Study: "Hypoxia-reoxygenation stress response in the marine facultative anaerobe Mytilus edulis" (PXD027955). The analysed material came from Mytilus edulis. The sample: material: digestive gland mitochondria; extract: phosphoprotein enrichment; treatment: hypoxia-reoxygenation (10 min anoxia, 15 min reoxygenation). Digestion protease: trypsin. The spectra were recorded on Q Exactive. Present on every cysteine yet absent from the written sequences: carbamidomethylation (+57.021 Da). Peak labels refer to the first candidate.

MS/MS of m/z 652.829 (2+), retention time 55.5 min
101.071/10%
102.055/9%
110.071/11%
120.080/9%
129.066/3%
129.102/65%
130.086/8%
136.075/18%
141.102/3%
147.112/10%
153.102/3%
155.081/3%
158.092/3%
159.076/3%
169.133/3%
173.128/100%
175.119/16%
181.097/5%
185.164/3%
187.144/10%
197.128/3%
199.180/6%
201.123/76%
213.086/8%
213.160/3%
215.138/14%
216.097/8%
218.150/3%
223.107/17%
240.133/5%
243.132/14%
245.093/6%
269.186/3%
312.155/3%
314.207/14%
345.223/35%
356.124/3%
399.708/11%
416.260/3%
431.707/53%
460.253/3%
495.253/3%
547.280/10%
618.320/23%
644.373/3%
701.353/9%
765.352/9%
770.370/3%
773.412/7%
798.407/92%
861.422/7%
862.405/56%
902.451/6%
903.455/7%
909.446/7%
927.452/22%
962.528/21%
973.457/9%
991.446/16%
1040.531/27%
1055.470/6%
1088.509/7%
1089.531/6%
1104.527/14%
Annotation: 175.119 y1+ +R; 345.223 y3+ +GL; 460.253 y4+ +D; 547.280 y5+ +S; 618.320 y6+ +A; 765.352 y7+ +M(+15.99); 862.405 y8+ +P; 431.707 y8++; 991.446 y9+ +E; 1104.527 y10+ +I; 201.123 b2+ +TV; 314.207 b3+ +I; 158.092 y1-NH3+; 701.353 y7-CH4SO+; 798.407 y8-CH4SO+; 399.708 y8-CH4SO++; 927.452 y9-CH4SO+; 1040.531 y10-CH4SO+; 173.128 a2+; 159.076 AS internal; 185.164 VI-CO internal; 213.160 VI internal; 215.138 IE-CO internal; 243.132 IE internal; 245.093 PM(+15.99) internal; 102.055 Imm-E
Assignment: TVIEPM(+15.99)ASDGLR, 0.99
Modified residues: oxidation on M6; Elemental formula: C54H93N15O20S; Cleavages seen: 9 of 11; Source protein: Calcium-transporting ATPase (MEDL_42042, A0A8S3TCB2); Protein's organism: Mytilus edulis; Observed mass: 1303.643 Da; Order taken from the database: T1-V2, G10-L11